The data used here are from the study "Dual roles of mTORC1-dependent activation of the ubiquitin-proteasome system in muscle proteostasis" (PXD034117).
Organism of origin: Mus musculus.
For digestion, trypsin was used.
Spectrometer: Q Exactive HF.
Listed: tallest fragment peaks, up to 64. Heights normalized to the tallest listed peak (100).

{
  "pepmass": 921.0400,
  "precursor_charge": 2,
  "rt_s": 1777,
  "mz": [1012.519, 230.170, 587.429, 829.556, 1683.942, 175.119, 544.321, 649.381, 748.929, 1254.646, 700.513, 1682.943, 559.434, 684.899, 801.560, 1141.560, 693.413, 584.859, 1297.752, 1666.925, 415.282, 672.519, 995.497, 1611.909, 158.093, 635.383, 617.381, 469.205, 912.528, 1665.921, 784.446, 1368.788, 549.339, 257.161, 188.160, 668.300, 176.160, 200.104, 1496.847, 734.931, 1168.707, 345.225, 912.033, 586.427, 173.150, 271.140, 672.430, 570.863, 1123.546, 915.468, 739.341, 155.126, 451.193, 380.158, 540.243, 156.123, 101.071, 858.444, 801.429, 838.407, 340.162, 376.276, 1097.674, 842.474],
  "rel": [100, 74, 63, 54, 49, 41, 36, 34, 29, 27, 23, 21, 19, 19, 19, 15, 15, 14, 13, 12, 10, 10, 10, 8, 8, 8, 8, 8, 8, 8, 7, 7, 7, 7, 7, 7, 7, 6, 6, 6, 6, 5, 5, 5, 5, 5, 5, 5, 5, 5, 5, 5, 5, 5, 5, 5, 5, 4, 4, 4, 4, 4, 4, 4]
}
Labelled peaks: 1012.52 (y11) | 230.17 (intact tag) | 587.43 (b1) | 829.56 (b3) | 175.12 (y1) | 544.32 (y5) | 649.38 (b9++) | 748.93 (b11++) | 1254.65 (y13) | 700.51 (b2) | 559.43 (a1) | 684.90 (b10++) | 801.56 (a3) | 1141.56 (y12) | 584.86 (b8++) | 1297.75 (b9) | 672.52 (a2) | 995.50 (y11-NH3) | 158.09 (y1-NH3) | 469.21 (internal-PGGGAE) | 912.53 (precursor-NH3++) | 784.45 (b12++) | 1368.79 (b10) | 549.34 (b7++) | 257.16 (y2-NH3) | 200.10 (internal-AQ) | 1496.85 (b11) | 1168.71 (b8) | 345.23 (y3) | 912.03 (precursor-H2O++) | 271.14 (internal-AQA) | 1123.55 (y12-H2O) | 915.47 (y10) | 101.07 (imm. Q) | 858.44 (y9) | 801.43 (y8) | 340.16 (internal-PGGGA) | 1097.67 (b7)
Candidate: [+229.1629]-K[+229.1629]LEPGGGAEAQAVR (confident, 99%)
Chemical formula: C74[13C]8H139N21[15N]2O24; Cleavages seen: 13 of 13; From protein: Filamin-C (Flnc, Q8VHX6); Organism: Mus musculus; Peptide ends: one end was not made by the enzyme; Residues whose order the peaks leave open: none